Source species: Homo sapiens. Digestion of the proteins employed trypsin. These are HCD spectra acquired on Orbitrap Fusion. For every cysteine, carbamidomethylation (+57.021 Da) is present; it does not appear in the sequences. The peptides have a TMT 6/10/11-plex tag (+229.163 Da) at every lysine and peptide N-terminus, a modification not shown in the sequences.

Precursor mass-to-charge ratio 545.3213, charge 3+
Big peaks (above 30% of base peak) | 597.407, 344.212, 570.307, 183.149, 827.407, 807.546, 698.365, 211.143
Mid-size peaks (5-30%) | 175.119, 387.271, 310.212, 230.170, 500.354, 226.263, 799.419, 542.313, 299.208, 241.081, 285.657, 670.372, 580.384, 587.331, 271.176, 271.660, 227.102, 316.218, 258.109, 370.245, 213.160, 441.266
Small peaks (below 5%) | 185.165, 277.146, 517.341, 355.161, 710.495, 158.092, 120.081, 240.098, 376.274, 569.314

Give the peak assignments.
y1-NH3 at 158.092 | y1 at 175.119 | int PI-CO at 183.149 | int IV-CO at 185.165 | int PI at 211.143 | int IV at 213.160 | int PE at 227.102 | cleaved tag at 230.170 | int EQ-H2O at 240.098 | int EQ at 258.109 | y2-NH3 at 271.176 | y5 2+ at 299.208 | int PIV at 310.212 | a1 at 316.218 | b1 at 344.212 | int PEQ at 355.161 | y3-NH3 at 370.245 | y3 at 387.271 | b2 at 441.266 | y4 at 500.354 | a3 at 542.313 | b3 at 570.307 | y5-NH3 at 580.384 | y5 at 597.407 | a4 at 670.372 | b4 at 698.365 | y6 at 710.495 | a5 at 799.419 | y7 at 807.546 | b5 at 827.407

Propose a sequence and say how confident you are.
NPEQEPIPIVLR - 99%

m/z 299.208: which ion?
What appears at m/z 299.208 is y5 2+, namely the last 5 residues (PIVLR), charge 2+.

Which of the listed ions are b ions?
b1, b2, b3, b4 and b5.